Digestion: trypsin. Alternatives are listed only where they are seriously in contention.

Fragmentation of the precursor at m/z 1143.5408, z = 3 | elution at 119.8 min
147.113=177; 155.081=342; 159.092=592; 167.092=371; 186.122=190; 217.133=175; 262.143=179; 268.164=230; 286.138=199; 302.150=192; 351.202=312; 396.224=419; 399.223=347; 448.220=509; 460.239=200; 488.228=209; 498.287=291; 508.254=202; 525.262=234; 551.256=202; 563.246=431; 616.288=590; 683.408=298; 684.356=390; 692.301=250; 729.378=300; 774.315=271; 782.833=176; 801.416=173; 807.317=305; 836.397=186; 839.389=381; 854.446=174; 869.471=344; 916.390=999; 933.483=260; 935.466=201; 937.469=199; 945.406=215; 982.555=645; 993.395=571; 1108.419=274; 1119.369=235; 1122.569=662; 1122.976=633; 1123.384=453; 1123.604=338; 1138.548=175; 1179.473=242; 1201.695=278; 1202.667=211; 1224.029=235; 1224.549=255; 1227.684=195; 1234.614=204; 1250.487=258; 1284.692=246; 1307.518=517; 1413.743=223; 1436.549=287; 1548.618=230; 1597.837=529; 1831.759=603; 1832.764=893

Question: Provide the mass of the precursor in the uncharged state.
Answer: Result 3427.601 Da; calc: (m/z − 1.00728) × 3.

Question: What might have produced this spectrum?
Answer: GKPTSLVE[Carbamidomethyl]LPFGWQPGIQEGAADWDEDWDK, probability 90%

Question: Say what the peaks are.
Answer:
147.11 → y1
159.09 → immonium W
186.12 → b2
262.14 → y2
268.16 → internal PGI
286.14 → internal PTS
302.15 → internal PFG
396.22 → internal QPGI
399.22 → internal LVE[Carbamidomethyl]
448.22 → y3
488.23 → internal PFGW
563.25 → y4
616.29 → internal PFGWQ
683.41 → b7
684.36 → internal PTSLVE[Carbamidomethyl]
807.32 → y6
869.47 → b8
916.39 → y16^2+
982.56 → b9
993.40 → y7
1108.42 → y8
1179.47 → y9
1224.03 → y21^2+
1250.49 → y10
1307.52 → y11
1436.55 → y12
1597.84 → b14
1831.76 → y16
1832.76 → y16 M+1

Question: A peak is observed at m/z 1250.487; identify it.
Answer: The ion at m/z 1250.487 is y10, corresponding to the last 10 residues (AADWDEDWDK), charge 1+.

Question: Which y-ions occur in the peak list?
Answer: y1, y2, y3, y4, y6, y7, y8, y9, y10, y11, y12, y16 and y21.